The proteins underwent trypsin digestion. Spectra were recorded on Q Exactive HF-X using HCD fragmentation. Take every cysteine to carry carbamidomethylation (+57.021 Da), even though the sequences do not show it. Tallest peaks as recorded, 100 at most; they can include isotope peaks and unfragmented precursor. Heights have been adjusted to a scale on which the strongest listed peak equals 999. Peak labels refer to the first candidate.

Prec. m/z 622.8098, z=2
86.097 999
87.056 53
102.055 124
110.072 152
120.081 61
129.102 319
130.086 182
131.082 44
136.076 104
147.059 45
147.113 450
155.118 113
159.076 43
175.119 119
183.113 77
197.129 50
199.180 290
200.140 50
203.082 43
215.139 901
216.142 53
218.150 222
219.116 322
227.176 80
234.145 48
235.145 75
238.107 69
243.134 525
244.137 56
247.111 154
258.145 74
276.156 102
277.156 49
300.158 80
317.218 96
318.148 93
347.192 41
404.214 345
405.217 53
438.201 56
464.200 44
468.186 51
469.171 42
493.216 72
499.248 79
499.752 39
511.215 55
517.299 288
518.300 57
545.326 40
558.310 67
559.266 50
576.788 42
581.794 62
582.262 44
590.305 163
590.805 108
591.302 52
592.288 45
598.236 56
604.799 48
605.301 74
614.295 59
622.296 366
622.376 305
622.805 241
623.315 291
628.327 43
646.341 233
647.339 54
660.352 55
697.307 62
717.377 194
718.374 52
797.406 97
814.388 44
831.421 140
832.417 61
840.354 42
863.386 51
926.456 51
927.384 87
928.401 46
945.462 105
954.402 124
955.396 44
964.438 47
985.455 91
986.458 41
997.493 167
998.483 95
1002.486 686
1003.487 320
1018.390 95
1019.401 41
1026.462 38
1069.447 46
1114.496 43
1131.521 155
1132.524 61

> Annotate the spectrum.
y1 = 147.113, y2 = 276.156, y3 = 347.192, y4 = 404.214, y5 = 517.299, y6 = 646.341, y7 = 717.377, y8 = 831.421, y9 = 945.462, y10 = 1002.486, y11 = 1131.521, b2 = 243.134, b3 = 300.158, y1-H2O = 129.102, y1-NH3 = 130.086, y2-H2O = 258.145, y6-H2O = 628.327, y8-NH3 = 814.388, y10-NH3 = 985.455, y11-NH3 = 1114.496, b5-NH3 = 511.215, a2 = 215.139, p-NH3^2 = 614.295, p^2 = 622.805, imm. L/I = 86.097, imm. N = 87.056, imm. E = 102.055, a2 13C = 216.142, b2 13C = 244.137, y4 13C = 405.217, y5 13C = 518.300, y6 13C = 647.339, y7 13C = 718.374, y8 13C = 832.417, y10-NH3 13C = 986.458, y10 13C = 1003.487, y11 13C = 1132.524

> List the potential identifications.
LEGNNAELGAEK
Match probability: 99%

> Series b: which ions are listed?
b2 and b3.

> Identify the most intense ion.
At m/z 86.097: imm. L/I, corresponding to the immonium ion of leucine or isoleucine.

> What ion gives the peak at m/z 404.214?
m/z 404.214 is due to y4, that is, the last 4 residues (GAEK), charge 1+.

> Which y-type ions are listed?
y1, y2, y3, y4, y5, y6, y7, y8, y9, y10 and y11.